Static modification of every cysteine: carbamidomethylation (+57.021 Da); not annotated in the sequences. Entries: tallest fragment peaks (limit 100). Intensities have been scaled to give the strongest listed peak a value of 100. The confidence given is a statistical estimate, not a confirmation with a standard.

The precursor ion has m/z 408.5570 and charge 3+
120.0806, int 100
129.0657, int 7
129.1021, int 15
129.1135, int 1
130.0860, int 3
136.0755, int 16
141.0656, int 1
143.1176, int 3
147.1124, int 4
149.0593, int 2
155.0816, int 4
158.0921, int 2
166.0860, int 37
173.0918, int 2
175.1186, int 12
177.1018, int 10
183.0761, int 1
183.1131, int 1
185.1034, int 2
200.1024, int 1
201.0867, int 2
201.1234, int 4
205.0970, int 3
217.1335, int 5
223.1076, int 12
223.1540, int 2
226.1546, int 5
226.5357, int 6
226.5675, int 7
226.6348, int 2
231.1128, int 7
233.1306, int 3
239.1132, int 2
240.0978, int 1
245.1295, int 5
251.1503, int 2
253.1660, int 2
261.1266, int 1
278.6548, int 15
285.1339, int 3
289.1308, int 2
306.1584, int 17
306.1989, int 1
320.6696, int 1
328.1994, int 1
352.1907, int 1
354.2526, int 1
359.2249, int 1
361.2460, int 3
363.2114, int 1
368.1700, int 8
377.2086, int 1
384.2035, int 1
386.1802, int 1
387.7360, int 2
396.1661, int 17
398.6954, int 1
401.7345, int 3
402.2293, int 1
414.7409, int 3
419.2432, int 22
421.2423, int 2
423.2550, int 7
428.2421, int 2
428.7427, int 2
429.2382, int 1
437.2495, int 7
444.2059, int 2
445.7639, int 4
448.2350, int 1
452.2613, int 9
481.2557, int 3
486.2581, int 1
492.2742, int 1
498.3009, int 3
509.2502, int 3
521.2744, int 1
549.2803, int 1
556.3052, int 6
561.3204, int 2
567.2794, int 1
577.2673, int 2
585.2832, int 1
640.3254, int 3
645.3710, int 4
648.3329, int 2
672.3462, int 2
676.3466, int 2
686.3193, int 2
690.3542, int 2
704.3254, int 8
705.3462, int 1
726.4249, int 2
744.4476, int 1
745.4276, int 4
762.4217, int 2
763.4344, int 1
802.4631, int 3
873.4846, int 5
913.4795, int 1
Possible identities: {"KPKPFFGAQGF": "99%"}
Chemical formula: C61H86N14O13
Theoretical neutral mass: 1222.6499 Da
Precursor mass error: -0.6 ppm
Matched intensity: 37%
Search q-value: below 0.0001
Protein match: Maltose-binding periplasmic protein (Ferpe_0984, H9UC51)
Organism: Fervidobacterium pennivorans
Neutral mass: 1222.649 Da
Specificity: one end was not made by the enzyme
Order taken from the database: K1-P2, P4-F6
Peak assignments:
- immonium F, 120.0806
- y1, 166.0860
- y2-H2O, 205.0970
- y2, 223.1076
- b2, 226.1546
- b3, 354.2526
- b7++, 401.7345
- b8-H2O++, 428.2421
- b8-NH3++, 428.7427
- b8++, 437.2495
- b9-H2O++, 492.2742
- b10-NH3++, 521.2744
- b6, 745.4276
- b7, 802.4631
- b8, 873.4846

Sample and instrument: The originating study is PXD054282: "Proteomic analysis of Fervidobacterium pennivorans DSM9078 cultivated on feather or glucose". The sample was sourced from Fervidobacterium pennivorans DSM 9078. The sample: strain: DSM 9078; genome: CP003260. The sample was digested using trypsin. Data acquired on Orbitrap Exploris 480.